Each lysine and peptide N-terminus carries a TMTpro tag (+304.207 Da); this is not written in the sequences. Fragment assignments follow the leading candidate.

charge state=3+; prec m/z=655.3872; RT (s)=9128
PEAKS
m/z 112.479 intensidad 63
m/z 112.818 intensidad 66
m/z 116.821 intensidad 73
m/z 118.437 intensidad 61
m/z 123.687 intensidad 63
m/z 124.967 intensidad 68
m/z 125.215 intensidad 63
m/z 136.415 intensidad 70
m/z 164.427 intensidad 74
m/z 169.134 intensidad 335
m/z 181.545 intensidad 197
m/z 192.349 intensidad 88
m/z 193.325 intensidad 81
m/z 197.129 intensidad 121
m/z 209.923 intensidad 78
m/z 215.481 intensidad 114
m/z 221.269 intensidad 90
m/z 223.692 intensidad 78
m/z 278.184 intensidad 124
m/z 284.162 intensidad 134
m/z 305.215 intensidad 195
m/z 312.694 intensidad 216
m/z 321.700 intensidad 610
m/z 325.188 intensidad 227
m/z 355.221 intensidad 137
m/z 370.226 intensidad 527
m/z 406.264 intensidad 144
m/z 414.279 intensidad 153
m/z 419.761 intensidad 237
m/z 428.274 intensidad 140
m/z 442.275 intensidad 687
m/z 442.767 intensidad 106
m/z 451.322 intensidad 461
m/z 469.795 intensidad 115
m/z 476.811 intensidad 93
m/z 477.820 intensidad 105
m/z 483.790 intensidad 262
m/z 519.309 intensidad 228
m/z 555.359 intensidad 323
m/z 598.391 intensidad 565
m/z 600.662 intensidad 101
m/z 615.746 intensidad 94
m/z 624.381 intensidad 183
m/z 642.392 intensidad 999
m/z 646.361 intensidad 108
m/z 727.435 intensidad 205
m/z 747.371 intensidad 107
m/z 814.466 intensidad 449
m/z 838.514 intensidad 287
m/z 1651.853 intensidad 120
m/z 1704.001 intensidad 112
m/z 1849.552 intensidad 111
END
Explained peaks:
m/z 451.322: y1
m/z 598.391: y2
m/z 727.435: y3
m/z 814.466: y4
m/z 442.275: b1
m/z 555.359: b2
m/z 278.184: b2^2+
m/z 642.392: b3
m/z 321.700: b3^2+
m/z 370.226: b4^2+
m/z 838.514: b5
m/z 419.761: b5^2+
m/z 483.790: b6^2+
m/z 519.309: b7^2+
m/z 624.381: b3-H2O
m/z 312.694: b3-H2O^2+
m/z 414.279: a1
m/z 169.134: internal-PV-CO
m/z 197.129: internal-PV
m/z 284.162: internal-SPV
m/z 325.188: internal-PVQ
m/z 305.215: intact tag
What it could be:
1. HISPVQALSEFK 0.99
Modifications: only the fixed ones; Molecular formula: C78[13C]14H148N18[15N]4O24; Calculated mass: 1963.1388 Da; Precursor mass error: +0.5 ppm; Bonds covered: 11 of 11; Source protein: Catenin alpha-2 (Ctnna2, Q61301); Position in protein: 937-948; Precursor neutral mass: 1963.140 Da

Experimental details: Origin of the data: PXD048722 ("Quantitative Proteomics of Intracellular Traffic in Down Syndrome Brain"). The sample comes from Mus musculus. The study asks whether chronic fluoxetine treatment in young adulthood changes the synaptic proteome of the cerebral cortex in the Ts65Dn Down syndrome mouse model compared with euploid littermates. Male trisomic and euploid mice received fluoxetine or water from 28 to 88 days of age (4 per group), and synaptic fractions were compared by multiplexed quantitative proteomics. The sample: strain: Ts65Dn x B6C3F1 offspring; material: cerebral cortex synaptic fraction; extract: Triton-insoluble synaptic fraction. Proteolysis was carried out with trypsin. Analysis was carried out on Orbitrap Fusion.